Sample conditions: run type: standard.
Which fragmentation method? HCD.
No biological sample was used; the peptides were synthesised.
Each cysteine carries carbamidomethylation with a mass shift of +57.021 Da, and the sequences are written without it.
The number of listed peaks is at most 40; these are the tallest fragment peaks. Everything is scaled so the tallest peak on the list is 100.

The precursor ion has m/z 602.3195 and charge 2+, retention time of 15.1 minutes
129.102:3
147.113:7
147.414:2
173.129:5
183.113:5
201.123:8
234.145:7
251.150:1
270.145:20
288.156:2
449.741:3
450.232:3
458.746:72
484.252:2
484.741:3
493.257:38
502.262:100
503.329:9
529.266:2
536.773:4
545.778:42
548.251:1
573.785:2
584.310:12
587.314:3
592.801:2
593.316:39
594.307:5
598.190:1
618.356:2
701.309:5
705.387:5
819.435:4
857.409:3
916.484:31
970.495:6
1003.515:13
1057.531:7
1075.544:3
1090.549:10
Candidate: ISSPNSDRISK, high
Mods: none
Calculated mass: 1202.6255 Da
Mass error: -0.9 ppm
Cleavages seen: 10 of 10
Observed mass: 1202.624 Da
Assignments: 129.102 is y(1)-H2O, 147.113 is y(1), 173.129 is a(2), 183.113 is b(2)-H2O, 201.123 is b(2), 234.145 is y(2), 270.145 is b(3)-H2O, 288.156 is b(3), 449.741 is y(8)-H2O^2+, 450.232 is y(8)-NH3^2+, 458.746 is y(8)^2+, 493.257 is y(9)-H2O^2+, 502.262 is y(9)^2+, 503.329 is y(4), 529.266 is b(10)^2+, 536.773 is y(10)-H2O^2+, 545.778 is y(10)^2+, 593.316 is parent-H2O^2+, 618.356 is y(5), 701.309 is b(7), 705.387 is y(6), 819.435 is y(7), 857.409 is b(8), 916.484 is y(8), 970.495 is b(9), 1003.515 is y(9), 1057.531 is b(10), 1090.549 is y(10)